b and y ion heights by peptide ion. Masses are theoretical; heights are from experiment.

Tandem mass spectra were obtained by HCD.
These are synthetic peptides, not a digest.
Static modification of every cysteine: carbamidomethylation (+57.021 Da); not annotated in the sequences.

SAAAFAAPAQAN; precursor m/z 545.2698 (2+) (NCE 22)
133.061 ; intensité 36 y1
159.076 ; intensité 6 b2
204.098 ; intensité 25 y2
230.114 ; intensité 14 b3
301.151 ; intensité 20 b4
332.156 ; intensité 7 y3
403.194 ; intensité 5 y4
448.219 ; intensité 15 b5
500.246 ; intensité 100 y5
519.256 ; intensité 26 b6
571.283 ; intensité 35 y6
590.293 ; intensité 34 b7
642.321 ; intensité 15 y7
687.346 ; intensité 2 b8
758.383 ; intensité 3 b9
789.389 ; intensité 10 y8
860.426 ; intensité 4 y9
886.442 ; intensité 13 b10
931.463 ; intensité 1 y10
957.479 ; intensité 16 b11

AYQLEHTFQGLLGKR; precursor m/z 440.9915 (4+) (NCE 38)
152.111 ; intensité 1 y2^2
175.119 ; intensité 65 y1
180.621 ; intensité 2 y3^2
235.108 ; intensité 14 b2
237.163 ; intensité 12 y4^2
293.705 ; intensité 2 y5^2
303.214 ; intensité 9 y2
322.216 ; intensité 3 y6^2
360.235 ; intensité 91 y3
363.166 ; intensité 3 b3
473.319 ; intensité 100 y4
578.833 ; intensité 8 y10^2
586.404 ; intensité 16 y5
643.425 ; intensité 74 y6
771.484 ; intensité 27 y7
918.552 ; intensité 19 y8
1019.600 ; intensité 19 y9

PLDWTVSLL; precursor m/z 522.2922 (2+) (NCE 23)
132.102 ; intensité 100 y1
245.186 ; intensité 44 y2
332.218 ; intensité 26 y3
613.298 ; intensité 22 b5
712.366 ; intensité 19 b6
799.398 ; intensité 40 b7

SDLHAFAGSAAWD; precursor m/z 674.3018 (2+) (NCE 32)
134.045 ; intensité 39 y1
320.124 ; intensité 67 y2
453.209 ; intensité 18 b4
524.246 ; intensité 42 b5
671.315 ; intensité 30 b6
742.352 ; intensité 38 b7
799.373 ; intensité 18 b8
886.405 ; intensité 26 b9
957.442 ; intensité 37 b10
1028.480 ; intensité 100 b11

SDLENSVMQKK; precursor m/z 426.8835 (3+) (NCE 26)
147.113 ; intensité 9 y1
203.066 ; intensité 28 b2
267.657 ; intensité 2 y4^2
275.208 ; intensité 5 y2
316.150 ; intensité 3 b3
317.191 ; intensité 2 y5^2
360.707 ; intensité 3 y6^2
403.266 ; intensité 4 y3
417.729 ; intensité 20 y7^2
445.193 ; intensité 2 b4
482.250 ; intensité 36 y8^2
534.307 ; intensité 27 y4
538.792 ; intensité 100 y9^2
596.306 ; intensité 38 y10^2
633.375 ; intensité 7 y5
646.268 ; intensité 4 b6
720.407 ; intensité 9 y6
834.450 ; intensité 16 y7
963.493 ; intensité 6 y8

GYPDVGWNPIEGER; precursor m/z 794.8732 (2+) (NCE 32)
175.119 ; intensité 9 y1
221.092 ; intensité 4 b2
304.162 ; intensité 1 y2
318.145 ; intensité 1 b3
361.183 ; intensité 20 y3
433.172 ; intensité 3 b4
490.226 ; intensité 9 y4
500.746 ; intensité 1 y8^2
532.240 ; intensité 3 b5
578.791 ; intensité 1 y10^2
589.262 ; intensité 2 b6
603.310 ; intensité 3 y5
684.831 ; intensité 29 y12^2
700.362 ; intensité 77 y6
766.362 ; intensité 1 y13^2
814.405 ; intensité 53 y7
1000.485 ; intensité 31 y8
1057.506 ; intensité 100 y9
1156.575 ; intensité 32 y10
1271.601 ; intensité 22 y11
1368.654 ; intensité 20 y12